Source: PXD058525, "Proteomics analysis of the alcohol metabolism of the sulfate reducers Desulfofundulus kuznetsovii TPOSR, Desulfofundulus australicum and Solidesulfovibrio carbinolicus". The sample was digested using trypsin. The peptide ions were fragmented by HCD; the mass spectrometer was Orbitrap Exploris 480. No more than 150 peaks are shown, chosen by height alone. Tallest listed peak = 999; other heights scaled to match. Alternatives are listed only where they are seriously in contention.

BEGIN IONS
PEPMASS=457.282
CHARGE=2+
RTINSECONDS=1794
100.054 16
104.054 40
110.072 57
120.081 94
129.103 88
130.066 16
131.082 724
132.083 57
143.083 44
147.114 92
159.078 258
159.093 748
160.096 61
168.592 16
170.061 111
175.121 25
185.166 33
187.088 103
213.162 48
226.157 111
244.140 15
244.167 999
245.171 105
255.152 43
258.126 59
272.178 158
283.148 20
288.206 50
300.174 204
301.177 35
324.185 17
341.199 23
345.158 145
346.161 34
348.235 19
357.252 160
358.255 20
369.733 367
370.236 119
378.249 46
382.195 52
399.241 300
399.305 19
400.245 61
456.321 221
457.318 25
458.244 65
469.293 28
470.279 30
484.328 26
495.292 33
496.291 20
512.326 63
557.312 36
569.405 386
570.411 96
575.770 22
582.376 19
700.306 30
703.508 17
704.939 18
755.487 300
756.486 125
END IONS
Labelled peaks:
y1-H2O: 129.103
a2: 131.082
y1: 147.114
b2: 159.078
immonium W: 159.093
immonium W isotope: 160.096
int(LV-CO): 185.166
int(LV): 213.162
y2-H2O: 226.157
y2: 244.167
y2 isotope: 245.171
int(AW): 258.126
int(WL-CO): 272.178
int(WL): 300.174
int(WL) isotope: 301.177
b3: 345.158
b3 isotope: 346.161
y3: 357.252
y3 isotope: 358.255
y6-NH3 2+: 369.733
y6-NH3 2+ isotope: 370.236
y6 2+: 378.249
int(WLV): 399.241
int(WLV) isotope: 400.245
int(AWLV): 470.279
int(WLVI): 512.326
b5: 557.312
y5: 569.405
y5 isotope: 570.411
y6: 755.487
y6 isotope: 756.486
Possible peptides:
- SAWLVIPK (confidence 98%)
PTMs: none
Theoretical neutral mass: 912.5433 Da
Bonds covered: 5 of 7
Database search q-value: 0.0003
Protein: Glycosyltransferase family 2 protein (C3Y92_20005, A0A4P6HQZ3)
Position in protein: 164-171
Measured neutral mass: 912.549 Da
Order not fixed by the main ion series: S1-A2, L4-V5